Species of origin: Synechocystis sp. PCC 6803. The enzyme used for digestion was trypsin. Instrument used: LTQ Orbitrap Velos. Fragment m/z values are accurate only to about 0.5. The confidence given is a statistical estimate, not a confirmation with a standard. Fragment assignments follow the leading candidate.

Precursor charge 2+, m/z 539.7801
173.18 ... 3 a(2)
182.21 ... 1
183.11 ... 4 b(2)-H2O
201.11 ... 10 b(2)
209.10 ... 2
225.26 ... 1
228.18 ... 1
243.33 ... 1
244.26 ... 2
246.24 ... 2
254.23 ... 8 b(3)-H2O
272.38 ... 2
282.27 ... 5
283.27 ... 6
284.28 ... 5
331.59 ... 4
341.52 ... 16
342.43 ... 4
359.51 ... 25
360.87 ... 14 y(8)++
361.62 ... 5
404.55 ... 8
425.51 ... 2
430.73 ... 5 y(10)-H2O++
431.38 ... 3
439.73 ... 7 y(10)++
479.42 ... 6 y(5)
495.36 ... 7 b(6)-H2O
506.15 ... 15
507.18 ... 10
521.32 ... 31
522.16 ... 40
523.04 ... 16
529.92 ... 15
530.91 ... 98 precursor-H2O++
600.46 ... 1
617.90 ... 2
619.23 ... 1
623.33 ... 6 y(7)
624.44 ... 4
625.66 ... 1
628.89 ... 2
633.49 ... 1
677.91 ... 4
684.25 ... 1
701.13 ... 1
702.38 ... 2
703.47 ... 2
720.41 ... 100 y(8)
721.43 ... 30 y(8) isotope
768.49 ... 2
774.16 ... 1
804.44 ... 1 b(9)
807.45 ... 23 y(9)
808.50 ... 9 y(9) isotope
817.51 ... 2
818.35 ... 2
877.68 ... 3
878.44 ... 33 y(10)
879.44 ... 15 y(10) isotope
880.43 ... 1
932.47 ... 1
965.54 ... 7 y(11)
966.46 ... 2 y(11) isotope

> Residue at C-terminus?
That is lysine (K).

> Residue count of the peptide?
12 residues in total.

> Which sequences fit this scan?
1. LSASPGSFGGAK, probability 99%